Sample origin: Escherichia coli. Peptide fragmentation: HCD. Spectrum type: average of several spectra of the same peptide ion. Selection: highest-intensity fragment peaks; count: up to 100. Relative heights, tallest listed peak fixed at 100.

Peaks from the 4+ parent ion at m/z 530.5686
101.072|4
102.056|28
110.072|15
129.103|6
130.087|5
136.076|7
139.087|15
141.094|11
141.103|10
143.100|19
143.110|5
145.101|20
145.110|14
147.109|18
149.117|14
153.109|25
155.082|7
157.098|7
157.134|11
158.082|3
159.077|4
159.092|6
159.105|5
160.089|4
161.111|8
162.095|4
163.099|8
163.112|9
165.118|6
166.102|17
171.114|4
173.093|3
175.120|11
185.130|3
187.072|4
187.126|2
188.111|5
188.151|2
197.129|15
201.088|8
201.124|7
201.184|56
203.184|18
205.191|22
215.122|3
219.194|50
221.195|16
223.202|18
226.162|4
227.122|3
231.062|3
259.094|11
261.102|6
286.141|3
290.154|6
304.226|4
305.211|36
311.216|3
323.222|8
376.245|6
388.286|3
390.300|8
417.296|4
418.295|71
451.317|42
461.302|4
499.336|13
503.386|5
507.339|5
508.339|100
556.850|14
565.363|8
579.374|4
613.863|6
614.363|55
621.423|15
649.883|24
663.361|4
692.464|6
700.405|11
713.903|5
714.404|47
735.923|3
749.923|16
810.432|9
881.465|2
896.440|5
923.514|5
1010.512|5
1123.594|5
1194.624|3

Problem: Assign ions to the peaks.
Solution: 451.317: y1; 226.162: y1²⁺; 508.339: y2; 621.423: y3; 311.216: y3²⁺; 692.464: y4; 418.295: b1; 565.363: b2; 499.336: b3²⁺; 556.850: b4²⁺; 614.363: b5²⁺; 649.883: b6²⁺; 714.404: b7²⁺; 749.923: b8²⁺; 390.300: a1; 663.361: int. K[+304.2054]DD; 810.432: int. FK[+304.2054]DD; 102.056: E immonium; 305.211: tag ion

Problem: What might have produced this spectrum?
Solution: [+304.2054]-IFK[+304.2054]DDAEALGK[+304.2054] (firm)

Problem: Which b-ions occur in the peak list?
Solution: b1, b2, b3, b4, b5, b6, b7 and b8.